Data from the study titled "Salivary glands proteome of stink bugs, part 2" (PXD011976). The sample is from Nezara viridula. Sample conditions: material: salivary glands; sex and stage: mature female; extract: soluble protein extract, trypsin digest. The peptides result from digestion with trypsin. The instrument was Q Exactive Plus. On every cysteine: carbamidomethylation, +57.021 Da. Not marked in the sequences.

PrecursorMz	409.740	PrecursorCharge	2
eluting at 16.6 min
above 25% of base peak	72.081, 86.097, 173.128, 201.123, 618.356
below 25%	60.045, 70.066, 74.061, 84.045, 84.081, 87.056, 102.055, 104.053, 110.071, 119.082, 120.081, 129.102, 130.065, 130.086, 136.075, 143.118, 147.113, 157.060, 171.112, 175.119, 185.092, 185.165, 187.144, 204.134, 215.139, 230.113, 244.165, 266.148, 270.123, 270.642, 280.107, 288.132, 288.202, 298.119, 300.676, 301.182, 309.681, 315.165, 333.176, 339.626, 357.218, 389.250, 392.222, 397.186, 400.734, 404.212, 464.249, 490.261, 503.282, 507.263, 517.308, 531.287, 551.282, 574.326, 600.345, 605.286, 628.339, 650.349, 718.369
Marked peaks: 173.128 is a2; 618.356 is y5; 86.097 is Imm-L/I; 201.123 is b2; 389.250 is y3; 517.308 is y4; 175.119 is y1; 300.676 is y5-18(2+); 400.734 is prec-18(2+); 74.061 is Imm-T; 84.045 is Imm-Q-17; 230.113 is internal TQ; 357.218 is y6-18(2+); 60.045 is a1; 187.144 is internal LT-28; 309.681 is y5(2+); 288.202 is y2; 600.345 is y5-18; 215.139 is internal LT
Match: SLTQTIR
Chance of being right: 0.99
Formula: C34H63N11O12 | Cleavages seen: 5 of 6 | Source protein: UBX domain-containing protein (NEZAVI_LOCUS14174, A0A9P0HQV9) | Species: Nezara viridula